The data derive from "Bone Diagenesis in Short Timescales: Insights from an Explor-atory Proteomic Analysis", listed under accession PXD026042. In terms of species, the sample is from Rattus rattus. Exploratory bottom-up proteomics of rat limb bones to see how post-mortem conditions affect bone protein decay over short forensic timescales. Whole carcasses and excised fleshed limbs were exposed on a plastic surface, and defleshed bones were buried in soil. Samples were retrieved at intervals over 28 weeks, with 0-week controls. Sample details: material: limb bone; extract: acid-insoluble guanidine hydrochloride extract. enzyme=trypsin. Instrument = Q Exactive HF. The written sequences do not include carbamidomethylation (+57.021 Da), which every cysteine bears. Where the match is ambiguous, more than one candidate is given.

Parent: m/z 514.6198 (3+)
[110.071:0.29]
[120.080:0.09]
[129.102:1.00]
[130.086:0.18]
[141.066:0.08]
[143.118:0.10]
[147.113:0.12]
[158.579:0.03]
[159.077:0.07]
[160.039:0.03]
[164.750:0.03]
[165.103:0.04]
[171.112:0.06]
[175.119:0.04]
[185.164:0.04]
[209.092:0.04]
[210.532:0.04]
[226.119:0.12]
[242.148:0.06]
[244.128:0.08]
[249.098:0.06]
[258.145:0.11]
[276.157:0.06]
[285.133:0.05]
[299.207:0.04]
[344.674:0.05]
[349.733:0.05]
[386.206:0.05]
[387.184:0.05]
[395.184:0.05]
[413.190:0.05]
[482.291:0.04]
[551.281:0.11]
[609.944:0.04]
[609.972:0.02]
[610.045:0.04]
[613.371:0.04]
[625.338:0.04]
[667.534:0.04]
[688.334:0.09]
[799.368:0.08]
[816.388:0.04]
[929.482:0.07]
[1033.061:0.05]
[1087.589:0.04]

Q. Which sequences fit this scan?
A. ADKKAVIQHFQEK
Probability correct: 0.99

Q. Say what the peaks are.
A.
imm(H): 110.071
imm(F): 120.080
y1-H2O: 129.102
y1-NH3: 130.086
y1: 147.113
a2: 159.077
y2-H2O: 258.145
y2: 276.157
KAV internal: 299.207
y5²⁺: 344.674
y3-H2O: 386.206
y3-NH3: 387.184
QHF internal: 413.190
y4: 551.281
b6: 613.371
b11-NH3²⁺: 625.338
y5: 688.334
y6-NH3: 799.368
y6: 816.388
y7: 929.482

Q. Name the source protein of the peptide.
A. Amyloid-beta precursor protein (App, P08592, Rattus norvegicus), residues 426 to 438.

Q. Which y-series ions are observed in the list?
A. y1, y2, y4, y5, y6 and y7.